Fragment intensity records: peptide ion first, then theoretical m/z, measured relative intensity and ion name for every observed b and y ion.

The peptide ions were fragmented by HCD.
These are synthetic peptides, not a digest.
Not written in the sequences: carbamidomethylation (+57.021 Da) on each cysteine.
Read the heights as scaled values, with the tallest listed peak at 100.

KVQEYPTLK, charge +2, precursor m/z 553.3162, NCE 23
- 147.113 31 [y_1]
- 228.171 25 [b_2]
- 260.197 14 [y_2]
- 356.229 9 [b_3]
- 361.245 4 [y_3]
- 423.721 3 [b_7(2+)]
- 439.735 7 [y_7(2+)]
- 458.297 29 [y_4]
- 485.272 15 [b_4]
- 489.269 11 [y_8(2+)]
- 621.361 31 [y_5]
- 648.335 17 [b_5]
- 750.403 31 [y_6]
- 846.436 21 [b_7]
- 878.462 100 [y_7]
- 959.520 39 [b_8]
- 977.530 81 [y_8]

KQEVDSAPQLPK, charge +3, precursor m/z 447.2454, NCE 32
- 147.113 19 [y_1]
- 243.140 1 [b_4(2+)]
- 244.166 44 [y_2]
- 257.161 5 [b_2]
- 291.684 53 [y_5(2+)]
- 300.653 1 [b_5(2+)]
- 327.203 1 [y_6(2+)]
- 344.169 1 [b_6(2+)]
- 357.250 27 [y_3]
- 386.203 13 [b_3]
- 428.214 1 [b_8(2+)]
- 485.272 13 [b_4]
- 492.243 2 [b_9(2+)]
- 582.361 100 [y_5]
- 600.299 22 [b_5]
- 653.398 3 [y_6]
- 687.331 26 [b_6]
- 740.430 3 [y_7]
- 758.368 6 [b_7]
- 855.457 1 [y_8]

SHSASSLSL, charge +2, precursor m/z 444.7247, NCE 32
- 110.071 6 [immonium H]
- 132.102 89 [y_1]
- 219.134 100 [y_2]
- 225.098 71 [b_2]
- 312.130 24 [b_3]
- 335.661 1 [b_7(2+)]
- 379.177 4 [b_8(2+)]
- 383.167 21 [b_4]
- 470.199 19 [b_5]
- 557.231 38 [b_6]
- 670.315 17 [b_7]
- 757.348 14 [b_8]

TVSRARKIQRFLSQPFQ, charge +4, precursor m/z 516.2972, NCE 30
- 147.076 22 [y_1]
- 201.123 1 [b_2]
- 294.145 1 [y_2]
- 336.201 1 [b_6(2+)]
- 391.198 2 [y_3]
- 400.248 1 [b_7(2+)]
- 486.300 1 [b_12(3+)]
- 511.775 1 [y_8(2+)]
- 515.311 5 [b_13(3+)]
- 516.632 3 [y_12(3+)]
- 540.311 1 [y_13(3+)]
- 557.997 100 [b_14(3+)]
- 590.348 17 [b_15(3+)]
- 621.355 1 [y_15(3+)]
- 639.371 51 [b_16(3+)]
- 836.492 2 [b_14(2+)]

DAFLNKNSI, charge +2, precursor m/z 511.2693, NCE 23
- 132.102 25 [y_1]
- 187.071 51 [b_2]
- 219.134 23 [y_2]
- 333.177 2 [y_3]
- 334.140 86 [b_3]
- 344.703 2 [y_6(2+)]
- 402.206 4 [b_7(2+)]
- 418.237 74 [y_7(2+)]
- 445.722 22 [b_8(2+)]
- 447.224 17 [b_4]
- 453.756 3 [y_8(2+)]
- 461.272 15 [y_4]
- 561.267 4 [b_5]
- 575.315 97 [y_5]
- 688.399 100 [y_6]
- 803.405 24 [b_7]
- 835.467 50 [y_7]
- 890.437 38 [b_8]

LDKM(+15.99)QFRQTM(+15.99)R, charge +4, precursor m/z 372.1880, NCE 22
- 175.119 1 [y_1]
- 229.118 1 [b_2]
- 252.628 1 [b_4(2+)]
- 312.497 1 [b_7(3+)]
- 316.657 1 [b_5(2+)]
- 322.154 1 [y_2]
- 354.185 2 [y_5(2+)]
- 355.183 1 [b_8(3+)]
- 419.878 16 [y_9(3+)]
- 423.202 2 [y_3]
- 427.719 4 [y_6(2+)]
- 458.220 100 [y_10(3+)]
- 468.242 1 [b_7(2+)]
- 491.748 4 [y_7(2+)]
- 551.261 1 [y_4]
- 565.266 8 [y_8(2+)]
- 629.313 1 [y_9(2+)]

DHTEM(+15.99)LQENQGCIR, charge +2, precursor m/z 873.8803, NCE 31
- 175.119 7 [y_1]
- 253.093 100 [b_2]
- 354.141 25 [b_3]
- 483.183 7 [b_4]
- 505.255 10 [y_4]
- 633.314 7 [y_5]
- 743.303 7 [b_6]
- 747.357 31 [y_6]
- 876.399 29 [y_7]
- 1004.458 56 [y_8]
- 1117.542 22 [y_9]
- 1264.577 19 [y_10]
- 1494.667 13 [y_12]

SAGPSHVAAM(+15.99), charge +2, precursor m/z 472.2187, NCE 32
- 159.076 47 [b_2]
- 166.053 100 [y_1]
- 216.098 5 [b_3]
- 237.090 32 [y_2]
- 308.127 6 [y_3]
- 364.673 10 [y_7(2+)]
- 393.184 11 [y_8(2+)]
- 537.242 7 [b_6]
- 631.287 7 [y_6]
- 636.310 12 [b_7]
- 707.347 13 [b_8]
- 728.340 14 [y_7]
- 778.384 11 [b_9]
- 785.361 35 [y_8]

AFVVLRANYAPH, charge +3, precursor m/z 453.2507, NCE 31
- 156.077 37 [y_1]
- 219.113 51 [b_2]
- 253.130 100 [y_2]
- 318.181 8 [b_3]
- 324.167 5 [y_3]
- 414.709 3 [y_7(2+)]
- 417.250 1 [b_4]
- 471.251 26 [y_8(2+)]
- 487.230 1 [y_4]
- 520.785 64 [y_9(2+)]
- 553.311 1 [b_10(2+)]
- 570.320 62 [y_10(2+)]
- 601.273 1 [y_5]
- 643.854 4 [y_11(2+)]
- 672.310 1 [y_6]
- 828.411 1 [y_7]
- 871.515 1 [b_8]
- 941.495 2 [y_8]
- 1034.578 3 [b_9]
- 1040.564 1 [y_9]

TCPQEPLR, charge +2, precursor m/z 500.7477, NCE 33
- 175.119 10 [y_1]
- 262.086 23 [b_2]
- 288.203 1 [y_2]
- 370.208 34 [y_6(2+)]
- 385.256 11 [y_3]
- 450.224 4 [y_7(2+)]
- 514.298 9 [y_4]
- 642.357 9 [y_5]
- 739.410 100 [y_6]
- 899.440 2 [y_7]